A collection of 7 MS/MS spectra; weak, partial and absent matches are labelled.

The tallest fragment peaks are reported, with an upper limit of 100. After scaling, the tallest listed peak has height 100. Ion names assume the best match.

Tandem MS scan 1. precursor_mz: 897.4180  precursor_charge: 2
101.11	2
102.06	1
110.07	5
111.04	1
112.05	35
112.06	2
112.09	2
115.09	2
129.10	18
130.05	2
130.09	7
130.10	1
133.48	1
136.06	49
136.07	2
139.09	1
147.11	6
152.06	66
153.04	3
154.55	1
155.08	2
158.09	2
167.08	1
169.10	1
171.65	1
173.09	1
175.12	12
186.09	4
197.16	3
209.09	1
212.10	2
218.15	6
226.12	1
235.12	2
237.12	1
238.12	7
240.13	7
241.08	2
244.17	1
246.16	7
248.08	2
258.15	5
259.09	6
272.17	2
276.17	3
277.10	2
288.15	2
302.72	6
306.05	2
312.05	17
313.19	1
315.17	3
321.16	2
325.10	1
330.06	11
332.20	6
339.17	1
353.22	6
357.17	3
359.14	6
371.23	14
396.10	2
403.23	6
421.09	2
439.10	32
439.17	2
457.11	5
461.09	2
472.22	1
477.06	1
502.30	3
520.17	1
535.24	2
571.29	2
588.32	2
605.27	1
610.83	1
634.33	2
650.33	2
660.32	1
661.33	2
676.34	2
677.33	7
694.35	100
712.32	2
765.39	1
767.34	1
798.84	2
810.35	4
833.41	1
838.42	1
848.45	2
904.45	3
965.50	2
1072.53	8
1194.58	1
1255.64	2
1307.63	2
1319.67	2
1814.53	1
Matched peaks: 101.11 is a1+ | 102.06 is immonium E | 129.10 is y1-H2O+ | 130.09 is y1-NH3+ | 147.11 is y1+ | 218.15 is y2+ | 240.13 is b2-H2O+ | 258.15 is b2+ | 315.17 is y3-NH3+ | 332.20 is y3+ | 353.22 is b3-H2O+ | 371.23 is b3+ | 403.23 is y4+ | 472.22 is b9-H2O++ | 502.30 is y5+ | 571.29 is y12-H3PO4++ | 712.32 is y14++ | 833.41 is y8+ | 848.45 is p-H3PO4++ | 904.45 is y9+ | 1072.53 is y11+ | 1194.58 is b12-H3PO4+
Possible sequences:
- KELPSS(ph)PAATDDVANAK [0.60]
- KELPS(ph)SPAATDDVANAK [0.35]
The site of the modification is ambiguous.
From protein: PHD-type domain-containing protein (NCU00423, Q7RXT5)
Precursor neutral mass: 1792.821 Da

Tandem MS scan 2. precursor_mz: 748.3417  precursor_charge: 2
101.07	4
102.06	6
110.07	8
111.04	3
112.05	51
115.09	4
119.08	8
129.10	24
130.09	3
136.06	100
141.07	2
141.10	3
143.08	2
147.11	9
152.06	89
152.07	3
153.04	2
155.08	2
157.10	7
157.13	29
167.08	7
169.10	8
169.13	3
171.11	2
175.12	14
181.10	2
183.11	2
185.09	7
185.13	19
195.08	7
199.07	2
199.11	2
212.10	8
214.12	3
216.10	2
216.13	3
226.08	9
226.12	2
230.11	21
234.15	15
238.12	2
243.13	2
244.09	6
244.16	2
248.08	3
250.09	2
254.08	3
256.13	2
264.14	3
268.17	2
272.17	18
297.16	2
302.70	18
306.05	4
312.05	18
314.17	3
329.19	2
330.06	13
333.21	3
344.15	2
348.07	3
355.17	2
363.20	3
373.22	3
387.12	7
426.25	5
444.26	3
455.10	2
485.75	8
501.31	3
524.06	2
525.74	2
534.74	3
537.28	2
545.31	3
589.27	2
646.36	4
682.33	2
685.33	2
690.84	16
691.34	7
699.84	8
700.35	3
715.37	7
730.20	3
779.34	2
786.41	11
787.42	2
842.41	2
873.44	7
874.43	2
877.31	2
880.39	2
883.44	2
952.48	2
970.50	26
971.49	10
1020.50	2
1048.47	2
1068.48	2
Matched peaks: 102.06 is immonium E | 157.13 is a2+ | 175.12 is y1+ | 185.13 is b2+ | 256.13 is int PSA | 272.17 is y2+ | 314.17 is b3+ | 373.22 is y3+ | 426.25 is y4-H2O+ | 444.26 is y4+ | 485.75 is y10-H3PO4++ | 525.74 is y10-H2O++ | 534.74 is y10++ | 545.31 is y5+ | 646.36 is y6+ | 715.37 is y7-H3PO4+ | 786.41 is y8-H3PO4+ | 873.44 is y9-H3PO4+ | 970.50 is y10-H3PO4+ | 1068.48 is y10+
Possible sequences:
- ALENPSAS(ph)TTATPR [0.90]
- ALENPS(ph)ASTTATPR [0.05]
The site of the modification is ambiguous.
Mods: phosphorylation on S8
Backbone bonds with an ion: 9 of 13
From protein: ORC6 first cyclin-like domain-containing protein (NCU10376, V5IQX2)
Precursor neutral mass: 1494.669 Da

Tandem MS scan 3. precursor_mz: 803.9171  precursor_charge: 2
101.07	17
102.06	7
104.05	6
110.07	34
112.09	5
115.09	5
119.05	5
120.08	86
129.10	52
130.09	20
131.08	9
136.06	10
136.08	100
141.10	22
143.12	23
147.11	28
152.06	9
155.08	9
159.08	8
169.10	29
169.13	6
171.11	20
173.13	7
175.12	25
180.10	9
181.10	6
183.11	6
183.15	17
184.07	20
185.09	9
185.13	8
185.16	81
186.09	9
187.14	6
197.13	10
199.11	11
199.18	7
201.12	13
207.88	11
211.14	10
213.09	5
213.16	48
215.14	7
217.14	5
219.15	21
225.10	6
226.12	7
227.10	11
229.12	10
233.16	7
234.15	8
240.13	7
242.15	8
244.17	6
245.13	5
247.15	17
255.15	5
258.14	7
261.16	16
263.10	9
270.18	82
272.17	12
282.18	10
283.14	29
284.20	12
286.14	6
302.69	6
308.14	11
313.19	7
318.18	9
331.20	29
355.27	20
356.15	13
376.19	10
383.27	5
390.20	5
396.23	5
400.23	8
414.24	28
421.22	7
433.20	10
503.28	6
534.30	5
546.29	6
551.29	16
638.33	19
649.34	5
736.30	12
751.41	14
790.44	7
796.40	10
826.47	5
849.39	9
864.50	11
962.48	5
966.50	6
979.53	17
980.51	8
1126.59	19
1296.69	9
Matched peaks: 110.07 is immonium H | 120.08 is immonium F | 129.10 is y1-H2O+ | 130.09 is y1-NH3+ | 147.11 is y1+ | 185.16 is a2+ | 213.16 is b2+ | 234.15 is y2+ | 270.18 is b3+ | 284.20 is int LGL | 313.19 is y3-H2O+ | 318.18 is int GLF | 331.20 is y3+ | 355.27 is a4+ | 376.19 is int LFD | 383.27 is b4+ | 414.24 is y4-H3PO4+ | 551.29 is y5-H3PO4+ | 638.33 is y6-H3PO4+ | 736.30 is y6+ | 751.41 is y7-H3PO4+ | 849.39 is y7+ | 864.50 is y8-H3PO4+ | 962.48 is y8+ | 979.53 is y9-H3PO4+ | 1126.59 is y10-H3PO4+ | 1296.69 is y12-H3PO4+
Possible sequences:
- VLGLFDLISHT(ph)PSK [0.98]
Mods: phosphorylation on T11
Backbone bonds with an ion: 9 of 13
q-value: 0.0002
From protein: DNA replication regulator sld2 (drc-4, Q7S438)
Precursor neutral mass: 1605.820 Da

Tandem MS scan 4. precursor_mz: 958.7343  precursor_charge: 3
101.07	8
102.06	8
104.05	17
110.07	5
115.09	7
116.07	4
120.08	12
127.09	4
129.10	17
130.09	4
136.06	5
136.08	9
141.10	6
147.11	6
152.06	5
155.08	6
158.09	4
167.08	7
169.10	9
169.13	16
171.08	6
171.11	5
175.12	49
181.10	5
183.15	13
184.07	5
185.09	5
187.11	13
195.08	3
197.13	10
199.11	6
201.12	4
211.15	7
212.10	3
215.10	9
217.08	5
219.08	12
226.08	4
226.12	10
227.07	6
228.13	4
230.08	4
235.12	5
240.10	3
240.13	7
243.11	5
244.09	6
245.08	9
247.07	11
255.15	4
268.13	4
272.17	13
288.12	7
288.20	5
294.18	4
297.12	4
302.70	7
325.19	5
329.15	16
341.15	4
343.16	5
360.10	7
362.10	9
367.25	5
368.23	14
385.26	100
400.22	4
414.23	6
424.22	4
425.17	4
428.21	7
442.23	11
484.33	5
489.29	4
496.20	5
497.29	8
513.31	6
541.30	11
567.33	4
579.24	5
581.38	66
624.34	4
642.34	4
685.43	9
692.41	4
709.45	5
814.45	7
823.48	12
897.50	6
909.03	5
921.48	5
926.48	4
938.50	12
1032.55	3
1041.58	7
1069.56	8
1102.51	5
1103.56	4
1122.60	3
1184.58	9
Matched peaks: 101.07 is immonium Q | 102.06 is immonium E | 104.05 is immonium M | 120.08 is immonium F | 158.09 is y1-NH3+ | 169.13 is a2+ | 171.11 is int PT-CO | 175.12 is y1+ | 181.10 is int PT-H2O | 183.15 is int PI-CO | 197.13 is b2+ | 199.11 is int PT | 201.12 is int VT | 211.15 is int PI | 217.08 is int DE-CO | 219.08 is int DM-CO | 226.12 is int QP | 227.07 is int DE-H2O | 230.08 is int DN | 243.11 is int NQ | 245.08 is int DE | 247.07 is int DM | 288.20 is y2+ | 294.18 is int PVP | 325.19 is int QPV | 343.16 is int PTSG | 360.10 is int DED | 362.10 is int DMD | 367.25 is y3-H2O+ | 368.23 is y3-NH3+ | 385.26 is y3+ | 414.23 is a5+ | 424.22 is b5-H2O+ | 442.23 is b5+ | 484.33 is y4+ | 513.31 is a6+ | 541.30 is b6+ | 581.38 is y5+ | 624.34 is b7-H2O+ | 642.34 is b7+ | 692.41 is y6-NH3+ | 709.45 is y6+ | 823.48 is y7+ | 921.48 is y8-NH3+ | 938.50 is y8+ | 1069.56 is y9+ | 1102.51 is b11-H3PO4+ | 1184.58 is y10+
Possible sequences:
- VPTSGVTFS(ph)DEDEDMDMDNQPVPIR [0.85]
- VPTSGVT(ph)FSDEDEDMDMDNQPVPIR [0.15]
The site of the modification is ambiguous.
Mods: phosphorylation on S9
Backbone bonds with an ion: 14 of 24
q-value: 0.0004
From protein: Double-strand break repair protein mus-23 (mus-23, Q9C291)
Precursor neutral mass: 2873.181 Da

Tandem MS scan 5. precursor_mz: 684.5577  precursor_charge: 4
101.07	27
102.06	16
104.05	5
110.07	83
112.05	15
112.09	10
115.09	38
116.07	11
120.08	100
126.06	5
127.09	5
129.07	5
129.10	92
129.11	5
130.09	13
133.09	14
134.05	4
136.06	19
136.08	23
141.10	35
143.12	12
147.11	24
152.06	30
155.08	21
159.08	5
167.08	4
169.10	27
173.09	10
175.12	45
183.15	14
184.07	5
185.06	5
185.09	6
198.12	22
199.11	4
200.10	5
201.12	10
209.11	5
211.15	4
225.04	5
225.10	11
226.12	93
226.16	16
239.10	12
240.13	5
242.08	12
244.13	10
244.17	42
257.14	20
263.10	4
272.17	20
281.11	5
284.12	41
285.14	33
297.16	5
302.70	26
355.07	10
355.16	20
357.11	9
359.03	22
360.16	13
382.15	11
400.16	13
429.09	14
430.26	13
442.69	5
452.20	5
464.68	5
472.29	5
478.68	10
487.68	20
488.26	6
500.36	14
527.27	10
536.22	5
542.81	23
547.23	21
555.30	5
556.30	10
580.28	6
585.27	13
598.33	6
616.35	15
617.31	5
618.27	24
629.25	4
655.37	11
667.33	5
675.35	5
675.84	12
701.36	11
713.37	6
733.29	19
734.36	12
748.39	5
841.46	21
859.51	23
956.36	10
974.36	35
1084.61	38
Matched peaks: 101.07 is immonium Q | 110.07 is immonium H | 120.08 is immonium F | 129.10 is y1-H2O+ | 130.09 is y1-NH3+ | 147.11 is y1+ | 226.12 is int PGA | 226.16 is y2-H2O+ | 244.17 is y2+ | 257.14 is a2+ | 284.12 is int DPA | 285.14 is b2+ | 355.16 is int PADA | 360.16 is int PFD | 382.15 is b3-H2O+ | 400.16 is b3+ | 430.26 is y7++ | 487.68 is b9-H3PO4++ | 500.36 is y4+ | 536.22 is b10-H3PO4++ | 542.81 is y10++ | 547.23 is b4+ | 555.30 is y16+++ | 580.28 is int PADAPQ | 585.27 is int PGAPFD | 598.33 is y11-NH3++ | 616.35 is int PFDKK | 618.27 is b5+ | 629.25 is b12-H3PO4++ | 655.37 is y12++ | 733.29 is b6+ | 748.39 is y14++ | 859.51 is y7+ | 974.36 is b9-H3PO4+ | 1084.61 is y10+
Possible sequences:
- HFDFADGS(ph)DPADAPQPGAPFDKKPK [0.99]
Mods: phosphorylation on S8
Backbone bonds with an ion: 13 of 24
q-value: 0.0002
From protein: NTF2 domain-containing protein (NCU09259, Q7SF51)
Precursor neutral mass: 2734.202 Da

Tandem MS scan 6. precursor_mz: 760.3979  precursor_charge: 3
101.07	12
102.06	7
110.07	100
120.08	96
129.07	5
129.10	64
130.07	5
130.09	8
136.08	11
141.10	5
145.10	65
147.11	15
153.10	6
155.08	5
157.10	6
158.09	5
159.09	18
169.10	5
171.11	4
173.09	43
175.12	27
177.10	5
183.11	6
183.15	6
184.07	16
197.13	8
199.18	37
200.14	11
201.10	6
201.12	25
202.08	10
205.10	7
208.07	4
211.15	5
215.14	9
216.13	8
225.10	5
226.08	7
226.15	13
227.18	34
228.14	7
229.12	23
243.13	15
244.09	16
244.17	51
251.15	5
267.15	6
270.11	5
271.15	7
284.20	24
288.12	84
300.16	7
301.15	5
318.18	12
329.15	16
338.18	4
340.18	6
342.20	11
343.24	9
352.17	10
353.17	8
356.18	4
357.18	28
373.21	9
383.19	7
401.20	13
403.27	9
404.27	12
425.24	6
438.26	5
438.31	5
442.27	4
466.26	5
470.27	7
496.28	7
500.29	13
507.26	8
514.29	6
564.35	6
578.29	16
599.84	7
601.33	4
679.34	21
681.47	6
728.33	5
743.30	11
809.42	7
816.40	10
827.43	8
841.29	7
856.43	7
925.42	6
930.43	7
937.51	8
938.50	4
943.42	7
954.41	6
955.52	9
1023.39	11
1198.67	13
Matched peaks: 102.06 is immonium E | 129.10 is y1-H2O+ | 130.09 is y1-NH3+ | 136.08 is immonium Y | 145.10 is a2+ | 147.11 is y1+ | 155.08 is b2-H2O+ | 173.09 is b2+ | 226.15 is y2-H2O+ | 244.17 is y2+ | 270.11 is b3-H2O+ | 284.20 is y5-NH3++ | 288.12 is b3+ | 300.16 is int ADL | 342.20 is int DLL | 343.24 is y3+ | 357.18 is int LEN | 373.21 is a4+ | 383.19 is b4-H2O+ | 401.20 is b4+ | 438.31 is int PLKV | 470.27 is int LLEN | 496.28 is b5-H2O+ | 514.29 is b5+ | 599.84 is y11-H3PO4++ | 681.47 is y6+ | 1198.67 is y11-H3PO4+
Possible sequences:
- TADLLLENLPMYGS(ph)PLKVPK [0.90]
Mods: phosphorylation on S14
Backbone bonds with an ion: 8 of 19
From protein: Chromatin modification-related protein eaf-1 (eaf-1, Q7SBU6)
Precursor neutral mass: 2278.172 Da

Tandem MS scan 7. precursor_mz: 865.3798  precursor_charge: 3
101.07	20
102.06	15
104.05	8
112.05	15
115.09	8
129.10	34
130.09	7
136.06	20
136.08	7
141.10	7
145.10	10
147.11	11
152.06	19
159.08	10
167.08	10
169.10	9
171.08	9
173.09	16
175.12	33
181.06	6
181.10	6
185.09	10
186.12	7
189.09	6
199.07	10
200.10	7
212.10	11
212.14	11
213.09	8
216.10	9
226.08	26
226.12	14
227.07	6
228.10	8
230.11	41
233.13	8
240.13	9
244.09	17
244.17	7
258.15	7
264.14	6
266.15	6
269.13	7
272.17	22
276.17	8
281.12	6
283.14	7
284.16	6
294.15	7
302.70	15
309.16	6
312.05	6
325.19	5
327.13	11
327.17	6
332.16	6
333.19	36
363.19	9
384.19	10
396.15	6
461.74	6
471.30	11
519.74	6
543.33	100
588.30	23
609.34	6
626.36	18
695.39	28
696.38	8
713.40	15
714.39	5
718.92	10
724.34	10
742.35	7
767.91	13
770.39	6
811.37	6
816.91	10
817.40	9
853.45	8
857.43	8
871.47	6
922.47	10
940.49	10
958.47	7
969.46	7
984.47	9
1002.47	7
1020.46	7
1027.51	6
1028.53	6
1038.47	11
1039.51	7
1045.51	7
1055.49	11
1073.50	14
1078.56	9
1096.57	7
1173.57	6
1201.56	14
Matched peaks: 101.07 is immonium Q | 102.06 is a1+ | 136.08 is immonium Y | 175.12 is y1+ | 216.10 is a2+ | 226.08 is b2-H2O+ | 227.07 is b2-NH3+ | 240.13 is int TGV-H2O | 244.09 is b2+ | 258.15 is int TGV | 272.17 is y5++ | 276.17 is y2+ | 327.13 is b3-H2O+ | 332.16 is int PYA | 333.19 is y3+ | 519.74 is y10-H3PO4++ | 543.33 is y5+ | 626.36 is y6-H3PO4+ | 713.40 is y7-H3PO4+ | 724.34 is y6+ | 742.35 is b7+ | 811.37 is y7+ | 871.47 is y9-H3PO4+ | 969.46 is y9+ | 984.47 is b9-H2O+ | 1002.47 is b9+ | 1038.47 is y10-H3PO4+ | 1045.51 is a10+ | 1055.49 is b10-H2O+ | 1073.50 is b10+ | 1173.57 is a11+ | 1201.56 is b11+
Possible sequences:
- ENTSGPRPYAQTGVS(ph)GTST(ph)PIGTR [0.90]
- ENTSGPRPYAQTGVS(ph)GTS(ph)TPIGTR [0.05]
The site of the modification is ambiguous.
Mods: phosphorylation on S15 and phosphorylation on T19
Backbone bonds with an ion: 12 of 23
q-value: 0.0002
From protein: Ribonucleoside-diphosphate reductase large chain (rnr-1, Q9UW15)
Precursor neutral mass: 2593.118 Da

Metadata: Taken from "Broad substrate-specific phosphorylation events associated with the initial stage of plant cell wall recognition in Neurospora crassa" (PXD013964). Taxonomy: Neurospora crassa. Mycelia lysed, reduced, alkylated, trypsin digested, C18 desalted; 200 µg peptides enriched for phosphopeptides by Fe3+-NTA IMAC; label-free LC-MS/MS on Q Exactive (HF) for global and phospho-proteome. Digestion was done with trypsin.